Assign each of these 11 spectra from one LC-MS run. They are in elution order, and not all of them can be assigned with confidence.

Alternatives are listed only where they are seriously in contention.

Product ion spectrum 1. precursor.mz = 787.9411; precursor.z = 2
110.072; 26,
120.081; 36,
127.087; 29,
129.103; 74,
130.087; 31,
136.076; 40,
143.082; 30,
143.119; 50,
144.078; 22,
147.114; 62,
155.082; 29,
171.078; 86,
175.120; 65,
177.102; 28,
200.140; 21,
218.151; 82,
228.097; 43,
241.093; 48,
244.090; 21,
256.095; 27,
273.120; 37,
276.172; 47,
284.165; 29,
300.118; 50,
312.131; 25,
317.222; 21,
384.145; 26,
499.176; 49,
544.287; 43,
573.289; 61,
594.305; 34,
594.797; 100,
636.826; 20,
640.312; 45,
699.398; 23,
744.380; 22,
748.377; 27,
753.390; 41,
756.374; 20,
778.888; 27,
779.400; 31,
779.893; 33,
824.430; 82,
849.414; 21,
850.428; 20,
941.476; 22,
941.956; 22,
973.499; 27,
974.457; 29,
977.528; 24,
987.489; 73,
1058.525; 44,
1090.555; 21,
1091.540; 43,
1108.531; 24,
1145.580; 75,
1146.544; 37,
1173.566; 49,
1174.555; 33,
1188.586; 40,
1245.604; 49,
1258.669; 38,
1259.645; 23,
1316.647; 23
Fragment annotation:
y1 +K 147.11
y2 +A 218.15
y3 +V 317.22
b7 699.40
b11 1145.58
b11(2+) 573.29
b12 +L 1258.67
y1-18 129.10
y1-17 130.09
y2-18 200.14
y9-18 987.49
y10-17(2+) 544.29
b2-18 155.08
Peptide candidates:
* TAGVK(+14.02)VETTEDLVAK 0.30
* TAGVKVE(+14.02)TTEDLVAK 0.05

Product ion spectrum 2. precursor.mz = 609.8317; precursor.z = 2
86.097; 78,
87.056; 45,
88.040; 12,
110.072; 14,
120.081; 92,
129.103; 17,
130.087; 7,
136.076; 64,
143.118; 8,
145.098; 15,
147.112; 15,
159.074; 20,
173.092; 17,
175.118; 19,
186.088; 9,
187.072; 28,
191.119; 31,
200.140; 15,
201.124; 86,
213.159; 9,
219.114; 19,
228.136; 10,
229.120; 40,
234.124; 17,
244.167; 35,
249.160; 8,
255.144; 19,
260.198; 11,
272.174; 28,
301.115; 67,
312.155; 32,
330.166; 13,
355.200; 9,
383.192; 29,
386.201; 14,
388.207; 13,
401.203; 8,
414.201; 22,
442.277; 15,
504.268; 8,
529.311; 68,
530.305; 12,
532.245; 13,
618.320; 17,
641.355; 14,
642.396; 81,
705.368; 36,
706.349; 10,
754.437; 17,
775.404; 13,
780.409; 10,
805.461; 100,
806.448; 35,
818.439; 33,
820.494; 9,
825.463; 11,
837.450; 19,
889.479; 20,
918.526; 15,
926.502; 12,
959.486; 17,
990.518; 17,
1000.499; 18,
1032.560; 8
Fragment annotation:
y1 +K 147.11
y2 +P 244.17
y5 +NM(+15.99)L 618.32
y6 +S 705.37
y7 +L 818.44
y8 +A 889.48
y9 +T 990.52
b2 +DL 229.12
b3 +T 330.17
b4 +A 401.20
y1-18 129.10
y1-17 130.09
b3-18 312.16
b4-18 383.19
a1 88.04
a2 201.12
internal ALSN 386.20
imm. L/I 86.10
imm. N 87.06
Peptide candidates:
* DLTALSNM(+15.99)LPK 0.75

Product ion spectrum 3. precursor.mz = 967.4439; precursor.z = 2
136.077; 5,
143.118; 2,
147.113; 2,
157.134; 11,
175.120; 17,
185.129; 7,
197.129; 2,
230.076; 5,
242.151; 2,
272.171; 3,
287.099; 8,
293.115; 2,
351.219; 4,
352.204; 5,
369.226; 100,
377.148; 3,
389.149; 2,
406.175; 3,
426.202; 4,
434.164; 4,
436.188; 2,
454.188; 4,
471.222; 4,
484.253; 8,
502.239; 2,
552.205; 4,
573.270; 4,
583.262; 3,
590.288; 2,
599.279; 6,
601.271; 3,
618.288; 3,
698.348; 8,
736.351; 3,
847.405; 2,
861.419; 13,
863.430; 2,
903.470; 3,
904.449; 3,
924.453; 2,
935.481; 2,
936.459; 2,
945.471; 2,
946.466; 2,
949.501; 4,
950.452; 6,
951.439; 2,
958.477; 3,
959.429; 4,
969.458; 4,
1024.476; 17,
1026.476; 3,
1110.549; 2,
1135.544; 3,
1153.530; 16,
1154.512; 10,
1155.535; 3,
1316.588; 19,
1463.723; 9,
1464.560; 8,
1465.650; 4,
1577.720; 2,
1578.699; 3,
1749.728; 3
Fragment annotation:
y1 +R 175.12
y2 +P 272.17
y3 +P 369.23
y4 +D 484.25
y5 +D 599.28
y6 +V 698.35
y7 +Y 861.42
y8 +Y 1024.48
y9 +E 1153.53
y10 +Y 1316.59
y14 1749.73
b2 +AL 185.13
b3 +G 242.15
b5 +N(+0.98)N 471.22
b6 +F 618.29
y3-17 352.20
b5-17 454.19
b6-17 601.27
a2 157.13
internal N(+0.98)N 230.08
internal GN(+0.98)N 287.10
internal YE 293.12
internal N(+0.98)NF 377.15
internal YYV 426.20
imm. Y 136.08
Peptide candidates:
* ALGN(+0.98)NFYEYYVDDPPR 0.60
* ALGNN(+0.98)FYEYYVDDPPR 0.35

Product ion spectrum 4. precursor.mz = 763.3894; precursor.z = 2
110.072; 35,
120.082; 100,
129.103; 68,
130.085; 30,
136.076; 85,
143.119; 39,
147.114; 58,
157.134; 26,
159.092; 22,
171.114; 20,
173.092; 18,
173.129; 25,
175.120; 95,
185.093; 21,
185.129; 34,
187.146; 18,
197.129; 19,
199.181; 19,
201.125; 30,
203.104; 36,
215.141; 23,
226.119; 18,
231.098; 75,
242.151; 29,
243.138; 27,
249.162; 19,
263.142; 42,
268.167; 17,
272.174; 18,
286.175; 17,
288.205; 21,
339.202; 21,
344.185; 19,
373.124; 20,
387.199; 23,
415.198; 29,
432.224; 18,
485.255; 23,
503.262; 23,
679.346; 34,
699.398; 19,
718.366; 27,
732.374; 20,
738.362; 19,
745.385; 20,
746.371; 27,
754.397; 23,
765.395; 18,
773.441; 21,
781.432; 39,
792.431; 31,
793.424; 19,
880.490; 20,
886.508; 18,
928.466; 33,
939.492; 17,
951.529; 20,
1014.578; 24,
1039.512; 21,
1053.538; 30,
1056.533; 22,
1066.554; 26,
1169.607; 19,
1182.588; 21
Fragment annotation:
y1 +K 147.11
y5 679.35
y6 +I 792.43
y7 +F 939.49
y8 +N 1053.54
y9 +E 1182.59
b2 +TE 231.10
b3 +L 344.19
y1-18 129.10
y1-17 130.09
a2 203.10
imm. F 120.08
Peptide candidates:
* TELENFIM(+31.99)QQIK 0.90
Backbone bonds with an ion: 7 of 11 | Residues the ladder does not order: T1-E2, M8-I11

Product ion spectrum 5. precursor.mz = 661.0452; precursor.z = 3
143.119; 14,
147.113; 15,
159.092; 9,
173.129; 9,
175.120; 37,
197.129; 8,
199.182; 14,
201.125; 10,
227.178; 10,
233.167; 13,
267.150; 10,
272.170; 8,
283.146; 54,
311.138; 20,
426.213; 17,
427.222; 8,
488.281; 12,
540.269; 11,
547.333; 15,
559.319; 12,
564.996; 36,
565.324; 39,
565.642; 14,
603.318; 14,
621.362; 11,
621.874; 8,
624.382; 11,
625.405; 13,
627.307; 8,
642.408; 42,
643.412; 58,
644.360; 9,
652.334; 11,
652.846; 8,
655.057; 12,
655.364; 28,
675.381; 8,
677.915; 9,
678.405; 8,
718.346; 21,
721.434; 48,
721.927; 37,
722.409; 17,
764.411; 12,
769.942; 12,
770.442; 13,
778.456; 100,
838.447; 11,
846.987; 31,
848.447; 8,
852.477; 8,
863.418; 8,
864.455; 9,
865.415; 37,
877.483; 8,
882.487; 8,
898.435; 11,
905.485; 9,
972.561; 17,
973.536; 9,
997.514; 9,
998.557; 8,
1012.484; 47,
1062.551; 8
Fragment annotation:
y1 +R 175.12
y5 547.33
y6 +Q 675.38
y9 +PSL 972.56
y11(2+) +LR 621.36
y12(2+) +I 677.92
y13(2+) +S 721.43
y14(2+) +N 778.46
y15(2+) +H 846.99
y15(3+) 565.00
b3 +(+27.99)-FLH 426.21
b4 +N 540.27
y7-18 770.44
y14-17(2+) 769.94
b15-18(2+) 838.45
p-17(3+) 655.36
Peptide candidates:
* (+27.99)-FLHNSILRPSLQASTLR 0.70

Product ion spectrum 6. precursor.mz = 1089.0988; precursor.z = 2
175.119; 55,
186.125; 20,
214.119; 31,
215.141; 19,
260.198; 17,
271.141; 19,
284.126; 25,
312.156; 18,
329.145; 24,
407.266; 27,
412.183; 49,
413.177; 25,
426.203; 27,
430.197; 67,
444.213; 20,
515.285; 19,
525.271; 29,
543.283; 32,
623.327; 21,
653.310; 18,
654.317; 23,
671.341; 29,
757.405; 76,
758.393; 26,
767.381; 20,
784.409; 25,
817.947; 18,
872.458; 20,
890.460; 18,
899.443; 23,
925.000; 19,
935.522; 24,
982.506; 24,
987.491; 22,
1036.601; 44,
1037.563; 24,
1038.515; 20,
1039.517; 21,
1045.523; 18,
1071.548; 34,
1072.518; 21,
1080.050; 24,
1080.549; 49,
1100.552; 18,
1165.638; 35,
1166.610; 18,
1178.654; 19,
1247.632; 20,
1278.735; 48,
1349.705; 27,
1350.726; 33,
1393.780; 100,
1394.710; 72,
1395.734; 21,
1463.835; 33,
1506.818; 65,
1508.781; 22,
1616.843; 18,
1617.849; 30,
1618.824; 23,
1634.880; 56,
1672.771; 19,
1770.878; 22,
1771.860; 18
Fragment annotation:
y2 +IK 260.20
y3 +F 407.27
y9 1036.60
y10 +E 1165.64
y11 +L 1278.74
y12 +D 1393.78
y13 +I 1506.82
y14 +Q 1634.88
y14(2+) 817.95
b2 +VN 214.12
b3 +D 329.15
b4 +T 430.20
b5 +I 543.28
b6 +Q 671.34
b7 +I 784.41
b8 +D 899.44
b16 1770.88
y14-17 1617.85
b4-18 412.18
b5-18 525.27
b6-17 654.32
b7-17 767.38
a2 186.13
a5 515.29
Peptide candidates:
* VNDTIQIDLETGK(+14.02)ITDFIK 0.70
* VNDTIQIDLETGKITD(+14.02)FIK 0.15

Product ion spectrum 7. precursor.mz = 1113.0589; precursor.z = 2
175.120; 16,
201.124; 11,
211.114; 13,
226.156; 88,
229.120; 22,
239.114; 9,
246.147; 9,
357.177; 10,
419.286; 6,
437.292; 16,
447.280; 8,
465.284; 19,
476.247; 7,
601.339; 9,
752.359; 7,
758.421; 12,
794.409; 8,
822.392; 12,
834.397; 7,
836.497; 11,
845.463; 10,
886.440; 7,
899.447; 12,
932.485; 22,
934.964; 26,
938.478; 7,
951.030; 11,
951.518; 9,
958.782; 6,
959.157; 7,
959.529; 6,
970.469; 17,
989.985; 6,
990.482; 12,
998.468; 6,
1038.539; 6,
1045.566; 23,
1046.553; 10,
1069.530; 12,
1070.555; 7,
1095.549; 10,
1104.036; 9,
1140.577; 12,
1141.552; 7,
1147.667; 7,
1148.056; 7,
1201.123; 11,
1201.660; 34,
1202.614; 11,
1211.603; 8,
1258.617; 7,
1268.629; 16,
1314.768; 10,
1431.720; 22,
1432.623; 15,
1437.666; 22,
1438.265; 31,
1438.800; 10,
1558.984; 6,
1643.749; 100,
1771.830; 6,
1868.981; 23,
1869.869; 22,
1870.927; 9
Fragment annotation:
y1 +R 175.12
y4 +ETA 476.25
y6 +FE 752.36
y8 +AF 970.47
y9 +V 1069.53
y10 +A 1140.58
y11 +A 1211.60
y12 +G 1268.63
y15 +PDY 1643.75
y15(2+) 822.39
y16(2+) +K 886.44
y17(2+) +P 934.96
b2 +(+27.99)-TV 229.12
b3 +Q 357.18
b7 794.41
b18(2+) 990.48
y18-18(2+) 989.99
a2 201.12
p-18(2+) 1104.04
Peptide candidates:
* (+27.99)-TVQPKPDYGAAVAFFEETAR 0.75
* T(+27.99)VQPKPDYGAAVAFFEETAR 0.05

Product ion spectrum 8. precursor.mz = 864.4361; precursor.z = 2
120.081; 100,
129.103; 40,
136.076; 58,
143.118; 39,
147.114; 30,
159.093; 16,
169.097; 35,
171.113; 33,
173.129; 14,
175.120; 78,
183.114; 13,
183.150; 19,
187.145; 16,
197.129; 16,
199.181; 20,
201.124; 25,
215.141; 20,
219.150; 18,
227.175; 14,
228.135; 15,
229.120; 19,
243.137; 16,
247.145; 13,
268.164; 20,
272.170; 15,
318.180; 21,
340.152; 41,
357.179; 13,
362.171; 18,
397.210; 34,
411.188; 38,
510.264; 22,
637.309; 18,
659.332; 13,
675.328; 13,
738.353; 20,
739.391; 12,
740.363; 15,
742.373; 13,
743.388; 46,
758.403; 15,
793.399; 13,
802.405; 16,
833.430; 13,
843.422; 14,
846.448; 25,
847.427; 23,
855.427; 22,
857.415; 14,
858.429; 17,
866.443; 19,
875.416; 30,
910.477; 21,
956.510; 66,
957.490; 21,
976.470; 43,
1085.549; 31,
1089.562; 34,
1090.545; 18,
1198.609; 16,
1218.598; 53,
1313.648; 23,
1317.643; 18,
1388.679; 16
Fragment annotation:
y1 +R 175.12
y4 +FWE 637.31
y5 +T 738.35
y6 +H 875.42
y7 +T 976.47
y8 +I 1089.56
y9 +E 1218.60
y10 +V 1317.64
y10(2+) 659.33
y11 +A 1388.68
y12(2+) +P 743.39
b3 +(+27.99)-DVP 340.15
b4 +A 411.19
b5 +V 510.26
y6-18 857.42
p-18(2+) 855.43
internal VPA 268.16
internal PAVE 397.21
imm. F 120.08
imm. W 159.09
Peptide candidates:
* (+27.99)-DVPAVEITHTFWER 0.90
Backbone bonds with an ion: 10 of 13 | Residues the ladder does not order: D1-V2, F11-E13

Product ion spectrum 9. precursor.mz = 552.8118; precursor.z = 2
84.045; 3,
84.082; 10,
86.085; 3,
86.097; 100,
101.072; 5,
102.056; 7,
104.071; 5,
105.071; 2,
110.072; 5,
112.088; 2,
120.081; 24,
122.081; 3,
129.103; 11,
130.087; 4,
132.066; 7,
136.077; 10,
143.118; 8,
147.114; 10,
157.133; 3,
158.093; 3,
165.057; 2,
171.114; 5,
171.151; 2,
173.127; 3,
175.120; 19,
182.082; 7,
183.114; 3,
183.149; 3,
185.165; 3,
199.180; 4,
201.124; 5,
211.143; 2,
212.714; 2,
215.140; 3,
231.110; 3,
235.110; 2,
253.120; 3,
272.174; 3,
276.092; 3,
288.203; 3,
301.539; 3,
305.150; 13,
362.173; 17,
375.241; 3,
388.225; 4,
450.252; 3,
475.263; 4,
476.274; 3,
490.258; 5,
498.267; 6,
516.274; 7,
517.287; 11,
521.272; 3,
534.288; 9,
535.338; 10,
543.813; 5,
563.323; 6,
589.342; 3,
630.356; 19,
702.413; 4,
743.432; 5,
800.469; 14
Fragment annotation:
y1 +R 175.12
y3 +NV 388.23
y5 +LE 630.36
y6 +L 743.43
y7 +G 800.47
b2 +(+27.99)-YL 305.15
b3 +G 362.17
b4 +L 475.26
y1-17 158.09
internal LG-28 143.12
internal LG 171.11
imm. E-18 84.05
imm. L/I 86.10
imm. E 102.06
imm. R-17 112.09
imm. Y 136.08
Peptide candidates:
* (+27.99)-YLGLLENVR 0.85
Backbone bonds with an ion: 5 of 8 | Residues the ladder does not order: Y1-L2, L5-E6, N7-V8

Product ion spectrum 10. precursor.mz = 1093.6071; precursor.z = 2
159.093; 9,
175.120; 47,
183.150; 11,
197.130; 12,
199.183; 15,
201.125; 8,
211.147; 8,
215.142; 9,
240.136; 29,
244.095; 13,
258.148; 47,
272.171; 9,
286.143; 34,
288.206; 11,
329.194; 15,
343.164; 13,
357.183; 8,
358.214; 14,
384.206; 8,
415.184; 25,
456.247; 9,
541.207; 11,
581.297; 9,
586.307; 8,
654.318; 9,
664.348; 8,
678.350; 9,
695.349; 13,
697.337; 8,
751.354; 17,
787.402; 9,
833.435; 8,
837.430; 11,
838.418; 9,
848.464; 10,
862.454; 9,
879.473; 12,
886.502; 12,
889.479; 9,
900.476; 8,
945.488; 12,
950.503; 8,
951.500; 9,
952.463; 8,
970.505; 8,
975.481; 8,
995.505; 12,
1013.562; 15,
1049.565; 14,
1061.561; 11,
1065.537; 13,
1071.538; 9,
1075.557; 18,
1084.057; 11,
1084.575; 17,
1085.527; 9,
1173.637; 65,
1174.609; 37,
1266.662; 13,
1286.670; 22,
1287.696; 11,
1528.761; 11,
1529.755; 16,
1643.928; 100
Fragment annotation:
y1 +R 175.12
y3 +PG 329.19
y6 +YSV 678.35
y8 +AV 848.46
y11 +PVE 1173.64
y15 1643.93
y16(2+) +K 886.50
b2 +D(+57.02)L 286.14
b3 +E 415.18
b6 +KPF 787.40
b7 +L 900.48
b8 +L 1013.56
a2 258.15
p-18(2+) 1084.58
internal LP-28 183.15
internal PV 197.13
internal LP 211.15
internal PFL 358.21
Peptide candidates:
* D(+57.02)LEKPFLLPVEAVYSVPGR 0.40
* (+57.02)-DLEKPFLLPVEAVYSVPGR 0.20

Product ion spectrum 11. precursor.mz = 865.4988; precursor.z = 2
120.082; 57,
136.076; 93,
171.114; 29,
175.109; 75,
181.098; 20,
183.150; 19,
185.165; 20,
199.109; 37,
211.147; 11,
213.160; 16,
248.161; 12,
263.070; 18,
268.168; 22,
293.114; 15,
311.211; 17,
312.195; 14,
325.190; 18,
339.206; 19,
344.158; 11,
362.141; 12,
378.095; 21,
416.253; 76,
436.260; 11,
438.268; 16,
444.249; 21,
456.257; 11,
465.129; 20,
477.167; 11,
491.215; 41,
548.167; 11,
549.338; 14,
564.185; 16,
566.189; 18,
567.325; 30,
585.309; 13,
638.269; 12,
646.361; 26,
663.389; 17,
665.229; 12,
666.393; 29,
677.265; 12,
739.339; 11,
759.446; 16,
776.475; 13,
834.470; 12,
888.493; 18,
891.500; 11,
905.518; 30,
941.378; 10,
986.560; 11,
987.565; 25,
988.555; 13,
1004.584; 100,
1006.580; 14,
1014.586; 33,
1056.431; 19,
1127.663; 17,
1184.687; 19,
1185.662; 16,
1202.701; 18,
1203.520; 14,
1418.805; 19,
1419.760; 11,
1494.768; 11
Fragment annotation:
y2 +TK 248.16
y4 +PA 416.25
y10 1014.59
y11 +L 1127.66
y14 +GSF 1418.81
b2 +TP 199.11
b3 +I 312.20
b5 +GS 456.26
b2-18 181.10
b6-18 585.31
a2 171.11
internal PIG 268.17
imm. F 120.08
Peptide candidates:
* TPIGSFLGSLS(+27.99)LLPATK 0.15
* TPIGSFLGS(+27.99)LSLLPATK 0.15
* TPIGSFLGSLSLLPATK(+27.99) 0.05

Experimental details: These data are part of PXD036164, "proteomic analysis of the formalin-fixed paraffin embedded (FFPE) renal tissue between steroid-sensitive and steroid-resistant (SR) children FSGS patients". Source species: Homo sapiens. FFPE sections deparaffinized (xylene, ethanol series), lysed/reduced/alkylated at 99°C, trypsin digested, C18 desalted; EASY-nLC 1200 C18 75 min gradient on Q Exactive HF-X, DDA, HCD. Conditions of this sample: material: kidney biopsy, formalin-fixed paraffin-embedded; clinical group: focal segmental glomerulosclerosis (children). Protease: trypsin. Frag. method: HCD.